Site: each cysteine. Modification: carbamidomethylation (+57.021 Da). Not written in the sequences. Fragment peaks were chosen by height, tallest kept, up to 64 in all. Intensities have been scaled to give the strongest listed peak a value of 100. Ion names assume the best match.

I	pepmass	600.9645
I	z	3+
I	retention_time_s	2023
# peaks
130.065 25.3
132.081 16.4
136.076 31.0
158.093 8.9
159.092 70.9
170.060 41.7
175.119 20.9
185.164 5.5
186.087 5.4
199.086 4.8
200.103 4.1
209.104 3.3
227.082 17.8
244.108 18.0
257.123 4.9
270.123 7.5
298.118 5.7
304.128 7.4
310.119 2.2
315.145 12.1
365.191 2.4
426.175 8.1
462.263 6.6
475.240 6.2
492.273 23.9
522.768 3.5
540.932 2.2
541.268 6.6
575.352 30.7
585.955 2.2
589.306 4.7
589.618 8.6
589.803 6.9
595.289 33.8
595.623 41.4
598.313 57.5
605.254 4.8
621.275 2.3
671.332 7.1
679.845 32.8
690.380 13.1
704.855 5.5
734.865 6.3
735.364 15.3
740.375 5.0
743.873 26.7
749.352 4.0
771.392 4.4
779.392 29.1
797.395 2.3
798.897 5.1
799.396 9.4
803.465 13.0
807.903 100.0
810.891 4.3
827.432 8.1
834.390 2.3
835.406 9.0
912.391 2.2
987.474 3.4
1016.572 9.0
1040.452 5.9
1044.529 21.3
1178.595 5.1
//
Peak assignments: 175.119 = y1, 462.263 = y4, 575.352 = y5, 690.380 = y6, 827.432 = y7, 492.273 = y8 2+, 598.313 = y10 2+, 679.845 = y11 2+, 743.873 = y12 2+, 779.392 = y13 2+, 807.903 = y14 2+, 244.108 = b2, 315.145 = b3, 158.093 = y1-NH3, 541.268 = y9-NH3 2+, 1178.595 = y10-NH3, 589.306 = y10-H2O 2+, 589.803 = y10-NH3 2+, 671.332 = y11-NH3 2+, 734.865 = y12-H2O 2+, 735.364 = y12-NH3 2+, 798.897 = y14-H2O 2+, 799.396 = y14-NH3 2+, 426.175 = b4-NH3, 605.254 = b10-NH3 2+, 595.289 = parent-NH3 3+, 200.103 = internal-AQ, 257.123 = internal-GAQ, 621.275 = internal-PDRHD, 136.076 = imm Y, 159.092 = imm W, 595.623 = parent-NH3 3+ isotope
What it could be:
#1 WGAQYPDRHDLSSLR (0.99)
Formula: C79H117N25O24
Monoisotopic mass: 1799.8703 Da
Mass error: +0.7 ppm
Bond coverage: 11 of 14
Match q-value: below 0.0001
Taxon: Frankia alni
Order not fixed by the main ion series: P6-D7, S12-L14

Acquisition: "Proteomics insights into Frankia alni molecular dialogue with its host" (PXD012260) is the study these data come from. Sampled organism(s): Frankia alni ACN14a. The sample: strain: ACN14a. Peptides were produced with trypsin as the protease. Mass spectrometer used: Q Exactive.